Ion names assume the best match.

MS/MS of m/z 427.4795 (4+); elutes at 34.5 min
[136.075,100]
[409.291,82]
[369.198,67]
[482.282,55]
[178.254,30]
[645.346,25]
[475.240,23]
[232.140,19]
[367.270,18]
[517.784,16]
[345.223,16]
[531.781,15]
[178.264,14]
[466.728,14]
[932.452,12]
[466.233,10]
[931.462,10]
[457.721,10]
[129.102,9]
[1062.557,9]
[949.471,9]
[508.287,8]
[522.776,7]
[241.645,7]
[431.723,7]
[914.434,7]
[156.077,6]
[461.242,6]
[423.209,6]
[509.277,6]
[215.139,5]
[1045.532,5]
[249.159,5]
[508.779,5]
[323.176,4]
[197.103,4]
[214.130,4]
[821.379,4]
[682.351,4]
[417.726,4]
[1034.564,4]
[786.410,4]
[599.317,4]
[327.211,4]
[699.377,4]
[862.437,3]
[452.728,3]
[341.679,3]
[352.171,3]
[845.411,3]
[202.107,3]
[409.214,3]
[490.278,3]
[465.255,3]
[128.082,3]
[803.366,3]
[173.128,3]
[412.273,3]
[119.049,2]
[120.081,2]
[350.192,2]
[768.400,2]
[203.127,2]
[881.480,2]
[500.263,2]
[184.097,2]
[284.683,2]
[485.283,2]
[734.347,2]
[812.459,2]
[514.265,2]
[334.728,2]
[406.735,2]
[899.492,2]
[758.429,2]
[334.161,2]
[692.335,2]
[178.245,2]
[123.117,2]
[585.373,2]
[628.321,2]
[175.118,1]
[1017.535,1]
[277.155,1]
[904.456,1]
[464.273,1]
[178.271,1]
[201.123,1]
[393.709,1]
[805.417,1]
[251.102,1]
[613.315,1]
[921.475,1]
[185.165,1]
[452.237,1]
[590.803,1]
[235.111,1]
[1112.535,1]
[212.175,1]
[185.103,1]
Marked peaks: 156.08 y1 +H | 369.20 y3 +GR | 185.10 y3++ | 482.28 y4 +I | 241.65 y4++ | 645.35 y5 +Y | 323.18 y5++ | 758.43 y6 +L | 699.38 b6 | 350.19 b6++ | 862.44 b7 +Y | 431.72 b7++ | 949.47 b8 +S | 475.24 b8++ | 1062.56 b9 +L | 531.78 b9++ | 613.32 b10++ +Y | 409.21 b10+++ | 352.17 y3-NH3 | 464.27 y4-H2O | 465.26 y4-NH3 | 628.32 y5-NH3 | 277.16 b5-NH3++ | 682.35 b6-NH3 | 341.68 b6-NH3++ | 845.41 b7-NH3 | 423.21 b7-NH3++ | 931.46 b8-H2O | 932.45 b8-NH3 | 466.23 b8-H2O++ | 466.73 b8-NH3++ | 1045.53 b9-NH3 | 522.78 b9-H2O++ | 921.48 a8 | 1034.56 a9 | 173.13 int SL-CO | 201.12 int SL | 214.13 int GR | 251.10 int YS | 327.21 int IGR | 490.28 int YIGR | 136.08 immonium Y
Assignment: KERVGEYSLYIGRH (confidence 99%)
Modifications: none | Calculated monoisotopic mass: 1705.8900 Da | Mass error: -0.6 ppm | Cleavages seen: 7 of 13 | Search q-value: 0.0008 | Residues the ladder does not order: K1-E6, G12-R13

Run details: The biological source of the sample is Homo sapiens. Sample details: material: brain tumor tissue; clinical group: medulloblastoma; extract: HLA class II immunoprecipitation (Tü39 and L243). Was there a digestion step? No, the peptides were measured without protease treatment. Instrument = Orbitrap Fusion Lumos; fragmentation = HCD.